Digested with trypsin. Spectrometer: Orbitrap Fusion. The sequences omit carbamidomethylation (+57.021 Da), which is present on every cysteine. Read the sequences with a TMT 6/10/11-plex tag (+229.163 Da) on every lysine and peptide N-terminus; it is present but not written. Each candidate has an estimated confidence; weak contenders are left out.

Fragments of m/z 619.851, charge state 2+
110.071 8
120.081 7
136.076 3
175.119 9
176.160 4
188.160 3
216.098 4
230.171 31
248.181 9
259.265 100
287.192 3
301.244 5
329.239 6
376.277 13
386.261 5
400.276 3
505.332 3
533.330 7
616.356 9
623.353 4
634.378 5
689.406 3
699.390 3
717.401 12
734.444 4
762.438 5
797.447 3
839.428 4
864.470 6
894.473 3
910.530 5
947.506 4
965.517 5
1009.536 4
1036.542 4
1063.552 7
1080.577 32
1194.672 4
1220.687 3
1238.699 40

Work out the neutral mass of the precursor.
The value is 1237.687 Da, the product of (m/z − 1.00728) and 2.

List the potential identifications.
#1 GISETFTVR, very high

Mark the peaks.
120.081 → imm(F)
175.119 → y1
230.171 → cleaved tag
287.192 → b1
400.276 → b2
616.356 → b4
623.353 → y5
689.406 → a5
699.390 → b5-H2O
717.401 → b5
839.428 → y7
864.470 → b6
947.506 → b7-H2O
965.517 → b7
1238.699 → prec

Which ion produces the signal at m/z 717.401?
The annotation at m/z 717.401 is b5, which stands for the first 5 residues (GISET), charge 1+.